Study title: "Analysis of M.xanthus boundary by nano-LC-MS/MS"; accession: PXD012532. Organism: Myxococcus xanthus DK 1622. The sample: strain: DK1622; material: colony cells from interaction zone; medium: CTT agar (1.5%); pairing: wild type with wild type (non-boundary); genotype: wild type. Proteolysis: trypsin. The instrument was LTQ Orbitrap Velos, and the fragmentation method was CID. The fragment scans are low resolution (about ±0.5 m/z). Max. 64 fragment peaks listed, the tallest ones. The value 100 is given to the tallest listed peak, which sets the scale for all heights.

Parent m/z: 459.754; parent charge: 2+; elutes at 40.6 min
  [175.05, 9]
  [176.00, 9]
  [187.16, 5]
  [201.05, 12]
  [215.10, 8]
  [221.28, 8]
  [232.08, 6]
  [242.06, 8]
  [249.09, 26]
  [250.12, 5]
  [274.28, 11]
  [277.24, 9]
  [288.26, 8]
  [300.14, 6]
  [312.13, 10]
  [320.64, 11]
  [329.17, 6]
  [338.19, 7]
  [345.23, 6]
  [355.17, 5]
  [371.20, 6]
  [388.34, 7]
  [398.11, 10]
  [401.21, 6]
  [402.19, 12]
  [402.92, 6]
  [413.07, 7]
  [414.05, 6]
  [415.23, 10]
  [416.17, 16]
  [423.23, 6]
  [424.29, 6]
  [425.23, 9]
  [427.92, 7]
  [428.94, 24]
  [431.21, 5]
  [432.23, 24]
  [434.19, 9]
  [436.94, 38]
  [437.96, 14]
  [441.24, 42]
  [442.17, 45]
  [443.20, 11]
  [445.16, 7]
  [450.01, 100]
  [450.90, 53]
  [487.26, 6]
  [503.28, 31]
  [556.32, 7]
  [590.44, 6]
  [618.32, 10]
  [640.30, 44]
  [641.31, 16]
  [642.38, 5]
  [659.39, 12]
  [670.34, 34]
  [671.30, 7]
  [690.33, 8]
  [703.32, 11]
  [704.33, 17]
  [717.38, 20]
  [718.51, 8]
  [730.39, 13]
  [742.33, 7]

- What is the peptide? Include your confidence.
  TSAGVAGSLR
Probability: 99%

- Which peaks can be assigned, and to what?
  503.28 -> y5, 432.23 -> y4, 416.17 -> b5, 730.39 -> y8, 659.39 -> y7, 398.11 -> b5-H2O, 415.23 -> y4-NH3, 175.05 -> y1, 288.26 -> y2, 242.06 -> b3-H2O, 487.26 -> b6, 232.08 -> a3

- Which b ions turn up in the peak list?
  b5 and b6.

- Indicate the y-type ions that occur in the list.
  y1, y2, y4, y5, y7 and y8.